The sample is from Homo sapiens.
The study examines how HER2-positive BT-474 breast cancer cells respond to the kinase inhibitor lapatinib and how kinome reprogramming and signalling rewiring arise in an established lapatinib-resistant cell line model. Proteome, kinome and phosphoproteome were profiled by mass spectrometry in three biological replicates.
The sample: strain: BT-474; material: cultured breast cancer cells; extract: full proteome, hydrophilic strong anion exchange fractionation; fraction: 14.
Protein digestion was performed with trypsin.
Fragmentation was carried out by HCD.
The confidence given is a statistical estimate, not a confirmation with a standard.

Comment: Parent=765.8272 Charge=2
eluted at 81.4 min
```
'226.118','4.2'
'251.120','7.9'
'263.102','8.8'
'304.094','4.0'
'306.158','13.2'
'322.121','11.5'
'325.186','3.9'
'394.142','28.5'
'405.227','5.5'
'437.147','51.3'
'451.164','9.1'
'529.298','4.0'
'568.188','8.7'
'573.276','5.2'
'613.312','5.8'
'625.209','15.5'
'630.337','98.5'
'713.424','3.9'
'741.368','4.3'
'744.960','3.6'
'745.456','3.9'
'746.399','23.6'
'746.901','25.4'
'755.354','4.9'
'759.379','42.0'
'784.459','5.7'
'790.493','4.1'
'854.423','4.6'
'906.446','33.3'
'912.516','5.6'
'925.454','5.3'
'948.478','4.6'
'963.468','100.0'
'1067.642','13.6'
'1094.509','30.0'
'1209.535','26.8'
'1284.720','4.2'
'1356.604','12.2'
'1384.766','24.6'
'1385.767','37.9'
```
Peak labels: 226.12 [internal PQ], 263.10 [internal FD], 304.09 [internal DMG], 306.16 [y2], 322.12 [b2], 325.19 [internal PQV], 394.14 [internal FDM], 405.23 [y3], 437.15 [b3], 451.16 [internal FDMG], 568.19 [b4], 613.31 [y5-NH3], 625.21 [b5], 630.34 [y5], 741.37 [y6-H2O], 759.38 [y6], 906.45 [y7], 963.47 [y8], 1094.51 [y9], 1209.54 [y10], 1356.60 [y11]
Best hit: (carb)-MFDMGFEPQVMR
Assignment confidence: 0.99
Formula: C66H99N17O19S3 | Precursor mass error: -4.4 ppm | Bonds covered: 9 of 11 | Precursor neutral mass: 1529.640 Da | Stretches of unproven order: P8-Q9, M11-R12